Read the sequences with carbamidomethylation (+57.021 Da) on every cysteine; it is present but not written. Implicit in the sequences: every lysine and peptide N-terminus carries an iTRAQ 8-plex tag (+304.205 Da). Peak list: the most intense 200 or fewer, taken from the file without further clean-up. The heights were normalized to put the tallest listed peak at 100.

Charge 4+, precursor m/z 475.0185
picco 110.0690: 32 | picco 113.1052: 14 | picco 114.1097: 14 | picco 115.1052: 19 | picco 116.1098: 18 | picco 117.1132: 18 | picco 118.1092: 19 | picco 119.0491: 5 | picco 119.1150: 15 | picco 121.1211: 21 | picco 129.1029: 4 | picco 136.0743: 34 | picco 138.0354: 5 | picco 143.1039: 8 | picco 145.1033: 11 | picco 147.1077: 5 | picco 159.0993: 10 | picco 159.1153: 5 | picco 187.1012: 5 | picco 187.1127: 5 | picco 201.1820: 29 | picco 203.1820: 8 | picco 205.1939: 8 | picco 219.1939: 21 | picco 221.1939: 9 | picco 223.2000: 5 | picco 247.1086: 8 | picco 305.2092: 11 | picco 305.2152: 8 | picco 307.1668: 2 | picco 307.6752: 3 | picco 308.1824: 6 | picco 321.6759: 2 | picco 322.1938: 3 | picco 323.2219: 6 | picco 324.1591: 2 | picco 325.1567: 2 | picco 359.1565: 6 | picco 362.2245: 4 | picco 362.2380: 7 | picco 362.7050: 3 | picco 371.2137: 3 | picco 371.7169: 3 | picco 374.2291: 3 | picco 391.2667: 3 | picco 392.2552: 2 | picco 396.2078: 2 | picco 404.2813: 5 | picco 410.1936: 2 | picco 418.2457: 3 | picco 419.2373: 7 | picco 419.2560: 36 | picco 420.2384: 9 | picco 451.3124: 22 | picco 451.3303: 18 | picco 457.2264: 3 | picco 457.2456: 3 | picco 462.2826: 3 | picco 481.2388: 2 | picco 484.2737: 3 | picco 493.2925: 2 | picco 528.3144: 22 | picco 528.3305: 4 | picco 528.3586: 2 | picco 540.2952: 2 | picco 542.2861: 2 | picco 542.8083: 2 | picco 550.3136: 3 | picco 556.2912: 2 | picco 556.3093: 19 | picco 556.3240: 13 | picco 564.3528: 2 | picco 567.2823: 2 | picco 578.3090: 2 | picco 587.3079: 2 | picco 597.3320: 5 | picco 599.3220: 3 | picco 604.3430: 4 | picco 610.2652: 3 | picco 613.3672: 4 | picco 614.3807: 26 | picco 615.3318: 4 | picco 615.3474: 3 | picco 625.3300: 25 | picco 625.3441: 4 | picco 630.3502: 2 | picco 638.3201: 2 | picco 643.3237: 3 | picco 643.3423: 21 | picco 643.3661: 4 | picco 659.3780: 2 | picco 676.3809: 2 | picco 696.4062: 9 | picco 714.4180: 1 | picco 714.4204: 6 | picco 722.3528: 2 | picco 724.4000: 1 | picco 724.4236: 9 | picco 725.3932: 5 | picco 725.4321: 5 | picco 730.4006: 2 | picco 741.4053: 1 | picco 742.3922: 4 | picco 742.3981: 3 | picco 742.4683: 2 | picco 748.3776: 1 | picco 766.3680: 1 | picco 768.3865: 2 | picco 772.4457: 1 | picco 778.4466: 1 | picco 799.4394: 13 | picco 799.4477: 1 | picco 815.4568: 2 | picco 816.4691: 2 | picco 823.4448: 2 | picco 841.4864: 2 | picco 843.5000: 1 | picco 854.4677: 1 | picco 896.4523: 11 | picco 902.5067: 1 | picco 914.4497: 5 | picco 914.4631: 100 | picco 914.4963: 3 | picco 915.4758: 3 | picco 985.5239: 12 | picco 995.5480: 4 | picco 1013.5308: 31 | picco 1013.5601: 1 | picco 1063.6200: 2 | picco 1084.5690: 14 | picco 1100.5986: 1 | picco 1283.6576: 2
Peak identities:
imm. H	110.0690
tag reporter	113.1052
tag reporter	114.1097
tag reporter	115.1052
tag reporter	116.1098
tag reporter	117.1132
tag reporter	118.1092
tag reporter	119.1150
tag reporter	121.1211
imm. Y	136.0743
tag ion	305.2152
int SVGD	359.1565
b1	362.2380
b5-H2O++	362.7050
b5++	371.7169
a2	391.2667
b2	419.2560
y1	451.3124
a3	528.3144
b3	556.3093
b10++	578.3090
y2	614.3807
a4	615.3474
b4-H2O	625.3300
b4	643.3423
b5-H2O	724.4000
b6	799.4394
b7-H2O	896.4523
b7	914.4631
b8	1013.5308
b9	1084.5690
b11	1283.6576
Peptide call: GGHSVGDVAAQYK, 0.99
Elemental formula: C69[13C]14H133N23[15N]2O25 | Calculated monoisotopic mass: 1896.0315 Da | Mass error: +7.1 ppm | Share of listed intensity explained: 57% | Measured neutral mass: 1896.045 Da

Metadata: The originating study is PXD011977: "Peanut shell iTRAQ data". Derived from Arachis hypogaea. The sample: run type: fraction series; material: shell; extract: high-pH reversed-phase peptide fraction; itraq channels: mixed treatment conditions. Proteins were subjected to digestion with trypsin. Which instrument? TripleTOF 5600.